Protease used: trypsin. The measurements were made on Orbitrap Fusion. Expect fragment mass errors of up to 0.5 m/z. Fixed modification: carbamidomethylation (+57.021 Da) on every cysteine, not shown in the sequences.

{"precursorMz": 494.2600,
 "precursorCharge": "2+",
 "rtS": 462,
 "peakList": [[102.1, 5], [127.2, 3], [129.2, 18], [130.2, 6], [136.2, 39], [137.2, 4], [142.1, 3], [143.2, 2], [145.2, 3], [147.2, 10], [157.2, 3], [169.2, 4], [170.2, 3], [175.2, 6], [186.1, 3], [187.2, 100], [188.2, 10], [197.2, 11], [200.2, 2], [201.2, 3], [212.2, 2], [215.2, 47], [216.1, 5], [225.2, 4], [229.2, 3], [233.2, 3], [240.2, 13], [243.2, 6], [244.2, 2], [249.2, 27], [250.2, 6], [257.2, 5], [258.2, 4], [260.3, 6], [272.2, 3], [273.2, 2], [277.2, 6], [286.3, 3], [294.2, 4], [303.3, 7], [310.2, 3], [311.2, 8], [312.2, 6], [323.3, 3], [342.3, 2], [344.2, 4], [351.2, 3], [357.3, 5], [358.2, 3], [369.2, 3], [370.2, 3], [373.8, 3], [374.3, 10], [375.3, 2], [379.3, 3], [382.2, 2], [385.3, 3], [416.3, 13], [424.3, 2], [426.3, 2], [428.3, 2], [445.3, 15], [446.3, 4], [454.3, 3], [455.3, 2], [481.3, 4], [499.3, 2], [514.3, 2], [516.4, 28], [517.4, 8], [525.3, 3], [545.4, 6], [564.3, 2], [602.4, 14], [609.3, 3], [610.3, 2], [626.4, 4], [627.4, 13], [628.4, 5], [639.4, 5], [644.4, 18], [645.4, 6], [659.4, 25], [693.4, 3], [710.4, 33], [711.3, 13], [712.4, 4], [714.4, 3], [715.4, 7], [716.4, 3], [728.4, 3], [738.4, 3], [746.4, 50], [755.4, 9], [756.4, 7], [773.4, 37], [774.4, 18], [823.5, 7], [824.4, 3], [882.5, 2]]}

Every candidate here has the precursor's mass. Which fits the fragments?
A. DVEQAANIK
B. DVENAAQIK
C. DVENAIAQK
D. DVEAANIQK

Answer: A, DVEQAANIK.

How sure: 0.99
Peak annotations: 129.2: y1-18 | 147.2: y1 | 187.2: a2 | 197.2: b2-18 | 215.2: b2 | 243.2: y2-17 | 260.3: y2 | 344.2: b3 | 357.3: y3-17 | 374.3: y3 | 375.3: y3 M+1 | 445.3: y4 | 446.3: y4 M+1 | 454.3: b4-18 | 499.3: y5-17 | 516.4: y5 | 517.4: y5 M+1 | 525.3: b5-18 | 627.4: y6-17 | 628.4: y6-17 M+1 | 644.4: y6 | 645.4: y6 M+1 | 710.4: b7-18 | 728.4: b7 | 755.4: y7-18 | 773.4: y7 | 774.4: y7 M+1 | 823.5: b8-18